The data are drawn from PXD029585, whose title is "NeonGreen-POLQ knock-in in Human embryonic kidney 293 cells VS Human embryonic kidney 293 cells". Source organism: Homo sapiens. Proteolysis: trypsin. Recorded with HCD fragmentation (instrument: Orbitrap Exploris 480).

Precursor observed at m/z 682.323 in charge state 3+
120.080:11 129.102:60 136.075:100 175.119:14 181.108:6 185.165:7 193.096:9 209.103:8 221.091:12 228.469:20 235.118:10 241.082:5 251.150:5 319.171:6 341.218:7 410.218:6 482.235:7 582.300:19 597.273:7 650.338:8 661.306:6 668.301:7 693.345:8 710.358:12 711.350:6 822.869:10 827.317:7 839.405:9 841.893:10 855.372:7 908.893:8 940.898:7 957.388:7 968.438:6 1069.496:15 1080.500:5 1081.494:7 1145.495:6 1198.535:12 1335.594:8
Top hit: M(+15.99)SKPHLHETEEQPYFR
Est. probability: 99%
Modified residues: oxidation on M1 | Formula: C90H133N25O28S | Bonds covered: 10 of 15 | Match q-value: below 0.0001 | Protein: Zinc finger protein 652 (ZNF652, Q9Y2D9) | Location: 67-82 | Taxon: Homo sapiens | Neutral mass: 2043.947 Da
Identified fragments: 120.08 [F immonium] | 136.08 [Y immonium] | 175.12 [y1] | 235.12 [int(PH)] | 251.15 [int(HL)] | 582.30 [y4] | 597.27 [b5] | 668.30 [b11++] | 693.35 [b6-NH3] | 710.36 [b6] | 839.41 [y6] | 841.89 [y13++] | 968.44 [y7] | 1069.50 [y8] | 1198.54 [y9] | 1335.59 [b11]